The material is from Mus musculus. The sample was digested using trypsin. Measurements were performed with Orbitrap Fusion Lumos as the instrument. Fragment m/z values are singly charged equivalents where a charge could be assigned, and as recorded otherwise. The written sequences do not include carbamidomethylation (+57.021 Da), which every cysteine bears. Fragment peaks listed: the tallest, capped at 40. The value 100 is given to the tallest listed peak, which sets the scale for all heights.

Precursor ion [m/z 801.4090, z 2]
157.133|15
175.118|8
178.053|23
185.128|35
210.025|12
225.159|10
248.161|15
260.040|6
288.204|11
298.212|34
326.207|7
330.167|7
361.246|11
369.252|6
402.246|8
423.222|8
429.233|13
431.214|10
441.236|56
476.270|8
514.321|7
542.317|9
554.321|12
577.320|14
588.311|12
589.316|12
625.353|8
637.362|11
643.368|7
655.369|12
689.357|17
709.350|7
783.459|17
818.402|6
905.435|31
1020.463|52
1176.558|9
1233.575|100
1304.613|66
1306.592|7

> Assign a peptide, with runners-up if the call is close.
ALLAGK[Formyl]DSETGENIR [90%]

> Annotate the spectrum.
1233.58 y11+, 1304.61 y12+, 1020.46 y9+, 185.13 b2+, 298.21 b3+, 905.44 y8+, 689.36 y6+, 157.13 a2+, 588.31 y5+, 288.20 y2+, 1176.56 y10+, 402.25 y3+, 175.12 y1+, 709.35 y13++, 818.40 y7+, 369.25 b4+

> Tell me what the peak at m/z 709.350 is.
That's y13++ at m/z 709.350, in other words the last 13 residues (LAGKDSETGENIR), charge 2+.

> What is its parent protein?
Stress-70 protein, mitochondrial (Hspa9, P38647), residues 620 to 634.